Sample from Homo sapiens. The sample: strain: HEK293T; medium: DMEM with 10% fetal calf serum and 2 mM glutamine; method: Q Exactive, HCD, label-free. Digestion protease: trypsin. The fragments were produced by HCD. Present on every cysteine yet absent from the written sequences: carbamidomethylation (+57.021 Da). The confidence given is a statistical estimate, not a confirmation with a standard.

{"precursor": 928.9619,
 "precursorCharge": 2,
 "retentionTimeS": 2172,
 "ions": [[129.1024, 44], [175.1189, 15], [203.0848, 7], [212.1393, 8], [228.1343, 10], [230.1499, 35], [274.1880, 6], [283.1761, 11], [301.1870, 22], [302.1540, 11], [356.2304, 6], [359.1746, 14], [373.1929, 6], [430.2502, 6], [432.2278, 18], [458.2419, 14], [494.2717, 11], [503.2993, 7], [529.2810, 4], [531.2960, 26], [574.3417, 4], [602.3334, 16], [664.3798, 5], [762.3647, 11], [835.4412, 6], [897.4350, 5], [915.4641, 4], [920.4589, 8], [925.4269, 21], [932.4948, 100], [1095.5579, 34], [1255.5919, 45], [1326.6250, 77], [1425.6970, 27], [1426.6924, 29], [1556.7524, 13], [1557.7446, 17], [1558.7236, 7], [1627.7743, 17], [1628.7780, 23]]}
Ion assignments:
- 175.1189: y1 +R
- 274.1880: y2 +V
- 494.2717: y4 +GY
- 664.3798: y6 +GL
- 835.4412: y8 +GN
- 932.4948: y9 +P
- 1095.5579: y10 +Y
- 1255.5919: y11 +C
- 1326.6250: y12 +A
- 1425.6970: y13 +V
- 1627.7743: y15 +AM
- 230.1499: b2 +TK
- 301.1870: b3 +A
- 432.2278: b4 +M
- 531.2960: b5 +V
- 602.3334: b6 +A
- 762.3647: b7 +C
- 925.4269: b8 +Y
- 915.4641: y9-NH3
- 458.2419: y9-NH3²⁺
- 212.1393: b2-H2O
- 283.1761: b3-H2O
- 503.2993: a5
- 574.3417: a6
- 897.4350: a8
- 203.0848: int(AM)
- 228.1343: int(GLG)
- 302.1540: int(AMV)
- 373.1929: int(AMVA)
- 430.2502: int(KAMV)
- 1426.6924: y13 iso1
- 1628.7780: y15 iso1
Ranked matches:
  TKAMVACYPGNGLGYVR (0.99)
Modifications: only the fixed ones; Chemical formula: C81H129N23O23S2; Calculated monoisotopic mass: 1855.9073 Da; Precursor mass error: +1.0 ppm; Matched intensity: 85%; Protein match: Prolyl hydroxylase EGLN2 (EGLN2, Q96KS0); Protein positions: 280-296; Organism: Homo sapiens; Measured neutral mass: 1855.909 Da; Order taken from the database: T1-K2, G10-N11, G12-L13, G14-Y15